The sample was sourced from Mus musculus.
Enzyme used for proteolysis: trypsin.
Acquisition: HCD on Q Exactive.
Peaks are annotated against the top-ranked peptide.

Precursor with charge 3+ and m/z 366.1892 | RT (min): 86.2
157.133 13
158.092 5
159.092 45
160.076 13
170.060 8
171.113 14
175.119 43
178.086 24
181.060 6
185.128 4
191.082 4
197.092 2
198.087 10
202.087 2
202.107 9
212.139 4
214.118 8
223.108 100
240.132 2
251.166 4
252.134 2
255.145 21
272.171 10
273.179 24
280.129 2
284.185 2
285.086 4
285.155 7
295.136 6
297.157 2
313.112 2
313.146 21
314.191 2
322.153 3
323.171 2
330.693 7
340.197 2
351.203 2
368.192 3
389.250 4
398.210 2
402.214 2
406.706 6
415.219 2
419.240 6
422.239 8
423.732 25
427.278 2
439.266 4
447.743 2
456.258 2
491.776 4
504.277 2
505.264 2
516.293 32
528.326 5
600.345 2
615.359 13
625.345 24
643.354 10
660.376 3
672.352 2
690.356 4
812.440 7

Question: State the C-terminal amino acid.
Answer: Arginine, i.e. R.

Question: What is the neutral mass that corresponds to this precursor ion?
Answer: Taking the proton mass 1.00728 off the m/z and then multiplying by 3 gives 1095.546 Da.

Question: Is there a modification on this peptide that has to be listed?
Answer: None.

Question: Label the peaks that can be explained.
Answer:
mz,ion
175.119,y1 +R
273.179,y4^2 +TLR
660.376,y5 +D
330.693,y5^2
423.732,y6^2 +W
505.264,y7^2 +Y
158.092,y1-NH3
314.191,y2-NH3
427.278,y3-NH3
528.326,y4-NH3
643.354,y5-NH3
415.219,y6-NH3^2
223.108,a2
159.092,immonium W

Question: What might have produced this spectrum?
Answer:
  SYWDTLRR (high)